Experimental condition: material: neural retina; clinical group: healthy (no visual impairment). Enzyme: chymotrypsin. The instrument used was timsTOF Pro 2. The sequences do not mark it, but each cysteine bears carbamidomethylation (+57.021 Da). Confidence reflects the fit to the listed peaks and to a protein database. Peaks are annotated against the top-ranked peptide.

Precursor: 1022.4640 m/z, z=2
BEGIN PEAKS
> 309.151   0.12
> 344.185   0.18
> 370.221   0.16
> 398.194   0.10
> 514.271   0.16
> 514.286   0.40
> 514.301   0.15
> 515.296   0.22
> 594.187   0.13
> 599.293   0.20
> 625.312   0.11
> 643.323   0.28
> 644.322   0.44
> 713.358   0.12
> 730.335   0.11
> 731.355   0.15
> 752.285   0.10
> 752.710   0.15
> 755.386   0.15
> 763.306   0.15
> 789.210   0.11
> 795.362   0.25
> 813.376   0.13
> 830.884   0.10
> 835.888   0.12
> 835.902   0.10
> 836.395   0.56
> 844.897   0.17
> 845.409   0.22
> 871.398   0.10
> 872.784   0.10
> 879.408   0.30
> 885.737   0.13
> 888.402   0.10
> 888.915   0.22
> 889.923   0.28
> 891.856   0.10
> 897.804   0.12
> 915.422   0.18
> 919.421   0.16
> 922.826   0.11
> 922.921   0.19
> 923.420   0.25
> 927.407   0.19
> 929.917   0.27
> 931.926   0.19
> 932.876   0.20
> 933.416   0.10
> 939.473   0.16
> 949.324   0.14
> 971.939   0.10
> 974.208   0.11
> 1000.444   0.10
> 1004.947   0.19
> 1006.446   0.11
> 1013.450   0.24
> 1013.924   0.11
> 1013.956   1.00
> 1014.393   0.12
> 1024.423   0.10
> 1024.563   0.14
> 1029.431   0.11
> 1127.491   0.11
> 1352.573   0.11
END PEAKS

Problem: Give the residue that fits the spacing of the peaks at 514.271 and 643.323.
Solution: The interval measures 129.052 and matches glutamate (E), residue mass 129.043.

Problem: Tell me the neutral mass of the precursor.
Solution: First m/z − 1.00728, then × 2: 2042.913 Da.

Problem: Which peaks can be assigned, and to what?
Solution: 755.386 -> y7; 927.407 -> y9; 879.408 -> y18(2+); 929.917 -> y19(2+); 514.271 -> b6; 643.323 -> b7; 730.335 -> b8; 795.362 -> b17(2+); 844.897 -> b18(2+); 888.402 -> b19(2+); 931.926 -> b20(2+); 625.312 -> b7-H2O; 813.376 -> b9-H2O; 1029.431 -> b11-NH3; 835.888 -> b18-H2O(2+); 836.395 -> b18-NH3(2+); 922.921 -> b20-H2O(2+); 923.420 -> b20-NH3(2+); 1013.450 -> precursor-H2O(2+); 1013.956 -> precursor-NH3(2+); 845.409 -> b18(2+) isotope

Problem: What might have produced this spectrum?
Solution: NATGAVESTSQAGDRGSVSSY (secure)

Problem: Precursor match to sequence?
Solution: Calc. m/z 1022.4643, error -0.3 ppm.

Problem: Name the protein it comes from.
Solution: Protein kinase C and casein kinase substrate in neurons protein 1 (PACSIN1, Q9BY11), residues 330 to 350.